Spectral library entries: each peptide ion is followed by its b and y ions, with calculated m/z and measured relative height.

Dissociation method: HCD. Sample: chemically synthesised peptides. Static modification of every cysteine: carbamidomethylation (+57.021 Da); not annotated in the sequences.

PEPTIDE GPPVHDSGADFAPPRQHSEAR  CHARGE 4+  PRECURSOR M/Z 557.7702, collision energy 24
155.081	128	b(2)+
246.156	26	y(2)+
252.134	16	b(3)+
351.203	11	b(4)+
359.856	176	y(9)+++
383.535	50	y(10)+++
409.693	38	b(9)++
432.558	46	y(11)+++
462.231	11	y(4)+
467.207	113	b(10)++
470.901	85	y(12)+++
490.755	65	y(8)++
494.580	10	y(13)+++
539.281	999	y(9)++
540.741	159	b(11)++
574.800	320	y(10)++
576.259	117	b(12)++
580.940	21	y(16)+++
603.289	12	b(6)+
618.627	13	b(18)+++
626.626	130	y(17)+++
648.334	159	y(11)++
659.649	34	y(18)+++
692.000	795	y(19)+++
705.847	137	y(12)++
741.366	21	y(13)++
747.342	12	b(8)+
769.877	19	y(14)++
813.393	13	y(15)++
818.379	50	b(9)+
870.906	32	y(16)++
933.406	96	b(10)+
939.435	14	y(17)++
1080.474	35	b(11)+
1151.512	30	b(12)+

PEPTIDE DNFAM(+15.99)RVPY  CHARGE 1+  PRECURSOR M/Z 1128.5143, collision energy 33
230.077	480	b(2)+
279.134	799	y(2)+
377.146	999	b(3)+
378.202	233	y(3)+
448.183	872	b(4)+
534.303	585	y(4)+
595.218	76	b(5)+
751.319	361	b(6)+
850.388	192	b(7)+
947.440	61	b(8)+
1013.487	650	y(8)+

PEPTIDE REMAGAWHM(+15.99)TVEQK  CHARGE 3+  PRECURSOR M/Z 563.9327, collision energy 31
147.113	400	y(1)+
275.171	387	y(2)+
401.687	20	b(7)++
404.214	131	y(3)+
417.191	20	b(3)+
444.716	308	y(7)++
470.216	667	b(8)++
488.229	64	b(4)+
503.282	91	y(4)+
537.755	57	y(8)++
543.734	450	b(9)++
545.250	190	b(5)+
594.258	501	b(10)++
604.330	292	y(5)+
616.287	814	b(6)+
643.792	272	b(11)++
708.313	725	b(12)++
751.365	295	y(6)+
772.343	173	b(13)++
802.366	999	b(7)+
888.424	139	y(7)+
939.425	185	b(8)+

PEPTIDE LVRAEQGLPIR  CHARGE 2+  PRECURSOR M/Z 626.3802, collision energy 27
175.119	909	y(1)+
213.160	87	b(2)+
369.261	144	b(3)+
385.256	345	y(3)+
520.304	92	y(9)++
555.361	114	y(5)+
569.341	642	b(5)+
683.420	573	y(6)+
697.399	83	b(6)+
754.421	109	b(7)+
867.505	999	b(8)+
883.500	380	y(8)+
1077.641	568	b(10)+

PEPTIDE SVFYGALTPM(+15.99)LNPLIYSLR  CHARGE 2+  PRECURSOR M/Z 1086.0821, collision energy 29
175.119	90	y(1)+
187.108	52	b(2)+
288.203	22	y(2)+
334.176	171	b(3)+
375.235	80	y(3)+
497.239	17	b(4)+
538.298	216	y(4)+
554.261	23	b(5)+
625.298	121	b(6)+
651.382	51	y(5)+
666.871	140	y(11)++
717.395	53	y(12)++
738.382	54	b(7)+
839.430	107	b(8)+
861.519	194	y(7)+
975.562	96	y(8)+
1088.646	45	y(9)+
1310.645	42	b(12)+
1332.734	999	y(11)+
1433.782	421	y(12)+
1546.866	132	y(13)+
1617.903	22	y(14)+
1674.925	73	y(15)+

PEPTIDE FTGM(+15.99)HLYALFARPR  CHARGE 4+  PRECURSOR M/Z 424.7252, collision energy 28
175.119	10	y(1)+
249.123	71	b(2)+
250.159	9	y(4)++
272.172	15	y(2)+
295.623	9	b(5)++
380.235	38	y(6)++
415.240	350	y(10)+++
415.753	114	y(7)++
464.252	91	y(11)+++
483.259	665	y(12)+++
497.285	474	y(8)++
516.942	999	y(13)+++
553.827	333	y(9)++
590.239	26	b(5)+
622.357	335	y(10)++
695.874	16	y(11)++
724.385	11	y(12)++

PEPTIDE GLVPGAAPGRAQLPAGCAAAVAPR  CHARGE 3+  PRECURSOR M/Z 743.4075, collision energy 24
171.113	140	b(2)+
175.119	5	y(1)+
270.181	190	b(3)+
272.172	25	y(2)+
343.209	50	y(3)+
367.234	12	b(4)+
408.213	12	y(8)++
424.255	6	b(5)+
436.724	6	y(9)++
442.277	39	y(4)+
495.293	40	b(6)+
513.314	58	y(5)+
520.769	224	y(11)++
566.330	57	b(7)+
577.311	30	y(12)++
584.352	74	y(6)+
594.846	28	b(13)++
655.389	48	y(7)+
783.420	10	y(16)++
787.417	5	b(17)++
815.419	26	y(8)+
831.946	450	y(17)++
858.454	8	b(19)++
867.465	147	y(18)++
872.441	51	y(9)+
893.973	5	b(20)++
902.984	64	y(19)++
931.494	129	y(20)++
943.478	25	y(10)+
979.025	5	b(22)++
980.021	999	y(21)++
1029.555	9	y(22)++
1040.531	96	y(11)+
1075.601	5	b(12)+
1188.685	25	b(13)+

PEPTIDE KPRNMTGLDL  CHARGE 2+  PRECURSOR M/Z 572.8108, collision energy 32
132.102	238	y(1)+
247.129	472	y(2)+
364.697	67	b(6)++
382.256	35	b(3)+
393.208	170	b(7)++
449.750	342	b(8)++
496.299	40	b(4)+
507.263	999	b(9)++
627.340	73	b(5)+
728.387	66	b(6)+
785.409	382	b(7)+
898.493	476	b(8)+
919.467	65	y(8)+
1013.520	320	b(9)+
1016.519	472	y(9)+

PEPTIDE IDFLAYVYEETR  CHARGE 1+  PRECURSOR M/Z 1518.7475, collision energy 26
175.119	104	y(1)+
276.167	235	y(2)+
405.209	131	y(3)+
534.252	45	y(4)+
560.308	33	b(5)+
697.315	26	y(5)+
723.371	82	b(6)+
822.440	108	b(7)+
985.503	37	b(8)+
1290.636	999	y(10)+

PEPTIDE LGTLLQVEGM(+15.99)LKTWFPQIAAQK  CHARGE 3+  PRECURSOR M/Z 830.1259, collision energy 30
147.113	155	y(1)+
171.113	191	b(2)+
272.160	645	b(3)+
275.171	168	y(2)+
346.208	177	y(3)+
378.224	109	y(7)++
385.245	337	b(4)+
417.246	298	y(4)+
498.329	130	b(5)+
755.441	999	y(7)+
817.940	241	y(14)++
882.461	310	y(15)++
902.509	383	y(8)+
931.995	521	y(16)++
996.025	662	y(17)++
1036.566	164	b(18)++
1052.567	685	y(18)++
1109.109	129	y(19)++
1189.636	276	y(10)+